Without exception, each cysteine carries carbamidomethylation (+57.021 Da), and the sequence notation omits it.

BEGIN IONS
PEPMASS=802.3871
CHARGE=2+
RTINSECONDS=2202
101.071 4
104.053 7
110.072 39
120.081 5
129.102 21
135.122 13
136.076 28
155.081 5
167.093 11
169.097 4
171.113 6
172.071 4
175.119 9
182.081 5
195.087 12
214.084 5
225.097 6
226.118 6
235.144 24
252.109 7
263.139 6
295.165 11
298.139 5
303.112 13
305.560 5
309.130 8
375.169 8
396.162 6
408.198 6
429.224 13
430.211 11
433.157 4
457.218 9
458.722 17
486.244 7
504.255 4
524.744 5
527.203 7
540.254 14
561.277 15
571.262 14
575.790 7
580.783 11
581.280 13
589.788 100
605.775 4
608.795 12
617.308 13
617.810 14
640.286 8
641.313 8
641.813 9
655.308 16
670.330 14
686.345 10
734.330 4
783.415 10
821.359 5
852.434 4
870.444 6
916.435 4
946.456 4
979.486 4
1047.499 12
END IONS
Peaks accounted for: y1 +Y (182.081), y2 +I (295.165), y6 (734.330), y7 +S (821.359), b2 +VY (263.139), b4 +GH (457.218), b5 +N (571.262), b6 +V (670.330), b7 +I (783.415), b8 +S (870.444), b9²⁺ +H (504.255), b10²⁺ +N (561.277), b11²⁺ +G (589.788), b12²⁺ +M (655.308), y3-H2O (408.198), y8-H2O (916.435), y8-H2O²⁺ (458.722), b8-H2O (852.434), b11-H2O²⁺ (580.783), b11-NH3²⁺ (581.280), a2 (235.144), a4 (429.224), internal-GH-CO (167.093), internal-NG (172.071), internal-GH (195.087), internal-SH (225.097), internal-HN (252.109), internal-NGM (303.112), internal-GHN (309.130), internal-SHNG (396.162), Imm-M (104.053), Imm-H (110.072), Imm-Y (136.076)
Putative peptide: VYGHNVISHNGMIY (high)
Modified residues: none
Theoretical neutral mass: 1602.7613 Da
Error: -1.0 ppm
Share of listed intensity explained: 64%
Bonds covered: 11 of 13
Source protein: Kelch-like protein 41 (Klhl41, A2AUC9)
Location: 437-450
Taxon: Mus musculus
Neutral mass: 1602.760 Da
Residues the ladder does not order: V1-Y2, G3-H4

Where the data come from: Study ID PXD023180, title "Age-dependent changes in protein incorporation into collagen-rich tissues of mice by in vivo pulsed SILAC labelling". Species of origin: Mus musculus. Bone/cartilage: DTT/IAA, 4 M GuHCl, trypsin; plasma and cryomilled skin: urea/SDS extraction, methanol/chloroform precipitation, trypsin; C18 SPE. Nano-LC (50 cm EASY-Spray, 60 min gradient) on Orbitrap Fusion Lumos or Q Exactive HF. The sample: treatment: pulsed SILAC heavy lysine diet. The protease here was trypsin. Fragmentation by HCD.